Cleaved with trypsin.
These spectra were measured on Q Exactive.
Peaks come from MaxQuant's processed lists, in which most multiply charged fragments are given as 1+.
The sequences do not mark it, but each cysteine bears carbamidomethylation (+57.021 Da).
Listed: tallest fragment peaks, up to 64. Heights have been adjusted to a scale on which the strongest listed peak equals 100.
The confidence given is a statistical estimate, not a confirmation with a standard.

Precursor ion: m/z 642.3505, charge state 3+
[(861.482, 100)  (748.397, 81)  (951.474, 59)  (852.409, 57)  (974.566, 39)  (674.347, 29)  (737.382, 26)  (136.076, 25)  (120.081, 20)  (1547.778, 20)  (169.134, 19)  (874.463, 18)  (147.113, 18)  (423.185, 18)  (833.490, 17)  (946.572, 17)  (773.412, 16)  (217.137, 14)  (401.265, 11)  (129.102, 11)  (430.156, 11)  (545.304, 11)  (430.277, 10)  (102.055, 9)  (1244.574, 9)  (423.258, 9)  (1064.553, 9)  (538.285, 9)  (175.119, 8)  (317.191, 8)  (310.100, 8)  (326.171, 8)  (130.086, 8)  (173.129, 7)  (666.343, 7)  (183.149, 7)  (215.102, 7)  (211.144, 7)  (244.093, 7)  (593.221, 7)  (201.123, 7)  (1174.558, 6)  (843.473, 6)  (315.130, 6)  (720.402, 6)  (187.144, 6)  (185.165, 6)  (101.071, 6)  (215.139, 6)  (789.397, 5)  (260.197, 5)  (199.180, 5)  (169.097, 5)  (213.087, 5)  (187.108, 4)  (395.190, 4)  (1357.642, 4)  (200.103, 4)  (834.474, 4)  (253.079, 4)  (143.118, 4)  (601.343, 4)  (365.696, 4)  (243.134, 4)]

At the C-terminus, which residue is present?
K (lysine).

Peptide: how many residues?
16 residues long.

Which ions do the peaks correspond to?
147.113 -> y1+ +K; 260.197 -> y2+ +I; 423.258 -> y3+ +Y; 538.285 -> y4+ +D; 666.343 -> y5+ +Q; 737.382 -> y6+ +A; 852.409 -> y7+ +D; 951.474 -> y8+ +V; 1064.553 -> y9+ +I; 748.397 -> b6+; 861.482 -> b7+ +L; 974.566 -> b8+ +I; 129.102 -> y1-H2O+; 130.086 -> y1-NH3+; 601.343 -> b5-H2O+; 365.696 -> b6-H2O++; 843.473 -> b7-H2O+; 720.402 -> a6+; 833.490 -> a7+; 946.572 -> a8+; 187.108 -> VD-CO internal; 187.144 -> TL-CO internal; 200.103 -> AQ internal; 215.102 -> VD internal; 215.139 -> TL internal; 243.134 -> EL internal; 244.093 -> QD internal; 315.130 -> DAQ internal; 430.156 -> DAQD internal; 101.071 -> immonium Q; 102.055 -> immonium E; 120.081 -> immonium F; 136.076 -> immonium Y

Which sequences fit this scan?
- FRTLTELIVDAQDYIK - 0.99

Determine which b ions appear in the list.
b6, b7 and b8.

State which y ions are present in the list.
y1, y2, y3, y4, y5, y6, y7, y8 and y9.

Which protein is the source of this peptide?
Nucleolar transcription factor 1 isoform X1 (ubtf, A0AC58IGH3), residues 74 to 89.

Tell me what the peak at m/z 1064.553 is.
The signal at m/z 1064.553 is annotated y9+: the last 9 residues (IVDAQDYIK), charge 1+.